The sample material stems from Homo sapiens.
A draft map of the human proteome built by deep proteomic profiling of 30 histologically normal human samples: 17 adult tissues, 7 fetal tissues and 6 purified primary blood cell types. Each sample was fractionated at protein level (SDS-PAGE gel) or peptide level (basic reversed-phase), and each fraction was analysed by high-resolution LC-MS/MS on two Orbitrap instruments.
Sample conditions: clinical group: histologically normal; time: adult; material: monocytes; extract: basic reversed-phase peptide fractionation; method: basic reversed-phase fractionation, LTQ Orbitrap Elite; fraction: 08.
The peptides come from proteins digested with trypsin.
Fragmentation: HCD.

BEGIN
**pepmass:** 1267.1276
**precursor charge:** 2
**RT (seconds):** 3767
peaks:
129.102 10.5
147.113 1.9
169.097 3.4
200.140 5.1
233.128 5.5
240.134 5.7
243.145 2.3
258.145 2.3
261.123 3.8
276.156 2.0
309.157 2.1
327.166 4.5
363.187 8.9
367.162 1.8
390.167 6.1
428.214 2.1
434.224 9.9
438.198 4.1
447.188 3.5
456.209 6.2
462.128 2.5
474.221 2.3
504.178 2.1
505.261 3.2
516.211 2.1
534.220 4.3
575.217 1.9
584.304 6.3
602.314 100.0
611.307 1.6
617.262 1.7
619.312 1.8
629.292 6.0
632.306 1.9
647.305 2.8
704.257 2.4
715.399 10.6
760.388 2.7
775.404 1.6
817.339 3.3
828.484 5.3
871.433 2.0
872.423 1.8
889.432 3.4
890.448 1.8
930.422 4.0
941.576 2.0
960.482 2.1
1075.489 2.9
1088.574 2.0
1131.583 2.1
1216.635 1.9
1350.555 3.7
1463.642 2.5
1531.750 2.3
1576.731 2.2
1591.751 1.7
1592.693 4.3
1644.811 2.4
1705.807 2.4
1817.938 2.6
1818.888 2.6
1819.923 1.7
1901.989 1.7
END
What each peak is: y6 (602.314); y7 (715.399); y1-H2O (129.102); y4 (434.224); y3 (363.187); y6-H2O (584.304); int. PAASE (456.209); int. PYE (390.167); int. PAA (240.134); int. PY-CO (233.128); y8 (828.484); int. PAAS (327.166); b14 (1592.693); int. PYEGS (534.220); int. PY (261.123); int. PYEG (447.188); b8 (889.432); int. PA (169.097); y5 (505.261); int. PYEGSI (647.305); int. ADC[Carbamidomethyl]D (462.128); y15 (1644.811); y2-H2O (258.145); b2 (243.145); y14 (1531.750); b10 (1131.583); int. DC[Carbamidomethyl]DI (504.178); b8-H2O (871.433); y9 (941.576); y2 (276.156); b5 (632.306); y1 (147.113); y11 (1216.635); b8-NH3 (872.423)
Best candidate: [Carbamyl]-AKPYEGSILEADC[Carbamidomethyl]DILIPAASEK
Match confidence: 0.99
PTMs: carbamylation on the N-terminus and carbamidomethylation on C13
Calculated monoisotopic mass: 2532.2418 Da
Mass error: -0.4 ppm
Taxon: Homo sapiens
Order not fixed by the main ion series: A1-K2, P3-E5, G6-I8, A11-D12, C13-D14